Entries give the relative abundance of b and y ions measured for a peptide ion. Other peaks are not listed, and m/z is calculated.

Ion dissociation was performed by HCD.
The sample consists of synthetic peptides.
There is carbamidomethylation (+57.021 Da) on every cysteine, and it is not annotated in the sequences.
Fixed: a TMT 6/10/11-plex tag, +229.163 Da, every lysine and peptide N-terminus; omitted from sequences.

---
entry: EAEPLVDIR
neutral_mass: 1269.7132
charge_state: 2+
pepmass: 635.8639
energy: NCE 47
mass: [175.119,288.203,359.213,403.230,430.250,559.292,656.345,712.435,769.429,868.498,912.515,983.525]
abundance: [73,100,45,2,21,41,11,6,8,1,2,2]
label: ["y1","y2","b1","y3","b2","b3","b4","y6","b5","b6","y8","b7"]

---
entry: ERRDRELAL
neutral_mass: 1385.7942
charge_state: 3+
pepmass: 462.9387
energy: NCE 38
mass: [132.102,203.139,258.161,336.211,359.213,393.725,436.751,471.775,514.802,515.314,536.296,592.839,601.367,628.357,716.394]
abundance: [84,37,22,100,91,34,28,6,34,37,9,9,72,16,62]
label: ["y1","y2","b2²⁺","b3²⁺","b1","b4²⁺","y7²⁺","b5²⁺","y8²⁺","b2","b6²⁺","b7²⁺","y5","b8²⁺","y6"]

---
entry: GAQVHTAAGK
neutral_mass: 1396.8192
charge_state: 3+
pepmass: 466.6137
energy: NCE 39
mass: [358.229,361.711,376.276,412.235,433.297,447.753,486.287,504.334,511.783,575.371,585.356,676.419,722.415]
abundance: [11,37,15,29,41,7,100,57,3,58,100,50,5]
label: ["b2","b5²⁺","y1","b6²⁺","y2","b7²⁺","b3","y3","b9²⁺","y4","b4","y5","b5"]

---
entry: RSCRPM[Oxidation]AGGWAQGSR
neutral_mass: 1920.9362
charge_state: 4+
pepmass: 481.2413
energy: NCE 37
mass: [175.119,193.639,224.119,259.638,262.151,263.817,319.172,386.271,387.865,395.221,406.873,447.231,468.899,492.578,518.268,581.295,609.805,633.334,702.845,704.347,738.364,761.369,818.390,889.427]
abundance: [34,2,4,2,12,2,100,3,2,7,6,97,10,4,76,5,26,7,23,5,10,4,6,6]
label: ["y1","b1²⁺","y4²⁺","y5²⁺","y2","b4³⁺","y3","b1","b8³⁺","b4²⁺","b9³⁺","y4","b10³⁺","b11³⁺","y5","b8²⁺","b9²⁺","b3","b10²⁺","y6","b11²⁺","y7","y8","y9"]

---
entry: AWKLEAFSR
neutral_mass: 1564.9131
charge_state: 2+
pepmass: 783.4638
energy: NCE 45
mass: [175.119,262.151,301.207,409.219,479.318,480.257,487.287,543.839,579.358,609.299,722.383,844.545,957.629,1079.641,1086.671,1265.720,1391.809]
abundance: [85,17,100,9,12,72,46,41,12,12,14,19,7,8,13,9,18]
label: ["y1","y2","b1","y3","b4²⁺","y4","b2","b5²⁺","b6²⁺","y5","y6","b3","b4","y7","b5","y8","b8"]

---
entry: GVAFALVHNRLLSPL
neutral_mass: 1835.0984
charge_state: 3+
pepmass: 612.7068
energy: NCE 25
mass: [229.155,316.187,457.297,475.283,512.811,524.817,569.832,581.359,604.366,647.883,675.403,698.456,704.425,760.967,788.487,804.483,812.499,887.555,949.558,1048.626]
abundance: [100,28,2,28,12,7,3,2,4,3,11,1,5,20,10,25,6,6,10,1]
label: ["y2","y3","b3","y8²⁺","b8²⁺","y9²⁺","b9²⁺","y10²⁺","b4","b10²⁺","b5","y6","b11²⁺","b12²⁺","b6","b13²⁺","y7","b7","y8","y9"]

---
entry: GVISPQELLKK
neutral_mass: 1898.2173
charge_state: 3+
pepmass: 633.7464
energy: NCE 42
mass: [287.192,367.270,376.276,386.260,423.812,480.355,499.344,544.876,586.376,608.905,657.431,683.429,700.948,733.534,757.490,762.482,807.024,811.488,846.618,940.530,959.702,1053.614,1088.744,1166.698,1216.803,1313.856,1400.888]
abundance: [51,8,59,100,11,25,70,9,88,4,47,2,27,21,9,9,2,11,18,19,9,11,7,6,3,13,6]
label: ["b1","y2²⁺","y1","b2","y3²⁺","y4²⁺","b3","y5²⁺","b4","y6²⁺","y7²⁺","b5","y8²⁺","y2","y9²⁺","b10²⁺","y10²⁺","b6","y3","b7","y4","b8","y5","b9","y6","y7","y8"]

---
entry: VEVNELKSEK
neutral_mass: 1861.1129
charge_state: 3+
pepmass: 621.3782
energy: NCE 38
mass: [329.239,376.276,458.281,475.308,505.318,531.850,557.350,592.350,596.371,635.892,653.393,671.393,679.408,702.927,743.930,767.448,800.435,913.519,949.608,1062.692]
abundance: [68,55,77,32,18,82,27,77,23,55,50,27,18,55,27,100,50,14,14,9]
label: ["b1","y1","b2","y4²⁺","y2","y5²⁺","b3","y3","y6²⁺","b7²⁺","y7²⁺","b4","b8²⁺","y8²⁺","b9²⁺","y9²⁺","b5","b6","y4","y5"]

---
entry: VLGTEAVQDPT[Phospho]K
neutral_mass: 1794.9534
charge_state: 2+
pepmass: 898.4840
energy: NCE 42
mass: [329.239,376.276,442.323,499.344,600.392,729.434,800.472,899.540,1027.599,1142.625]
abundance: [100,68,36,26,22,56,51,15,4,19]
label: ["b1","y1","b2","b3","b4","b5","b6","b7","b8","b9"]

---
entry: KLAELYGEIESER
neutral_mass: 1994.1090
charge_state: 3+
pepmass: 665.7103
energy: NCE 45
mass: [175.119,294.218,304.162,350.760,386.278,391.194,450.800,507.342,520.236,587.428,588.873,617.384,633.320,681.905,700.512,762.363,771.549,819.384,900.592,982.448,1013.676,1095.532,1224.574,1295.611,1362.803,1408.695]
abundance: [74,37,6,29,38,30,100,39,9,17,15,27,19,16,6,4,11,23,16,15,3,10,4,7,2,7]
label: ["y1","b1²⁺","y2","b2²⁺","b3²⁺","y3","b4²⁺","b5²⁺","y4","b1","b6²⁺","b7²⁺","y5","b8²⁺","b2","y6","b3","y7","b4","y8","b5","y9","y10","y11","b8","y12"]

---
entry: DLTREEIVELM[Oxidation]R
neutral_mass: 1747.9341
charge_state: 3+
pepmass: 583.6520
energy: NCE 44
mass: [175.119,322.154,345.197,358.219,422.740,435.238,453.242,458.281,487.261,543.803,559.329,593.337,657.859,714.401,715.430,973.515,1086.599,1314.710]
abundance: [100,2,81,19,17,4,3,43,92,53,29,41,65,8,3,9,5,5]
label: ["y1","y2","b1","b4²⁺","b5²⁺","y3","y7²⁺","b2","b6²⁺","b7²⁺","b3","b8²⁺","b9²⁺","b10²⁺","b4","b6","b7","b9"]